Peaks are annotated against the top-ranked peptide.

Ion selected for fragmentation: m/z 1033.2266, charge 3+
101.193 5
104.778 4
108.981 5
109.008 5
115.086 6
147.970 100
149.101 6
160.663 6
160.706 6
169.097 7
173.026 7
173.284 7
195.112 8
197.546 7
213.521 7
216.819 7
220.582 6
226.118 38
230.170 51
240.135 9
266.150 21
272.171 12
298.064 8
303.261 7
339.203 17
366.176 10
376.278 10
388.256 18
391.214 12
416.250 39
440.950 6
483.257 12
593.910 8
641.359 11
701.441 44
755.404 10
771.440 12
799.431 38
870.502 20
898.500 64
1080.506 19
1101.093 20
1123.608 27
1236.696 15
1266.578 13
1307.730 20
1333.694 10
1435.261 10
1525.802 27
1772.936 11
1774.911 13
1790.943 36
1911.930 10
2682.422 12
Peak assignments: 272.171 y2 | 1525.802 y14 | 1790.943 y17 | 2682.422 y26 | 416.250 b1 | 641.359 b3 | 799.431 b5 | 898.500 b6 | 1123.608 b8 | 1236.696 b9 | 1307.730 b10 | 1772.936 y17-H2O | 388.256 a1 | 771.440 a5 | 870.502 a6 | 240.135 int APA | 266.150 int APP | 339.203 int PQL | 483.257 int PQGTV | 230.170 cleaved tag
Possible peptides:
- (+229.16)-WPQGTVPQLAPPAPAASEITTTPERPR [high]
Calculated mass: 3096.6559 Da | Precursor error: +0.7 ppm | Matched intensity: 52% | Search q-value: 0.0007 | Protein: Multifunctional protein CAD (CAD, A0A8C0MFG4) | Observed mass: 3096.658 Da | Order not shown by the fragments: P2-Q3, G4-T5, P7-Q8, P11-A13, P14-R25, P26-R27

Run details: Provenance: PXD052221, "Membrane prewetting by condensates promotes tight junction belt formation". Sample from Canis lupus familiaris. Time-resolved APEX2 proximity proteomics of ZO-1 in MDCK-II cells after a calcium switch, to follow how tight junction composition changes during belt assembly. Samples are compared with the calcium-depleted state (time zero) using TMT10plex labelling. Experimental condition: strain: MDCK-II. The protease used was trypsin. The data come from Orbitrap Fusion Lumos.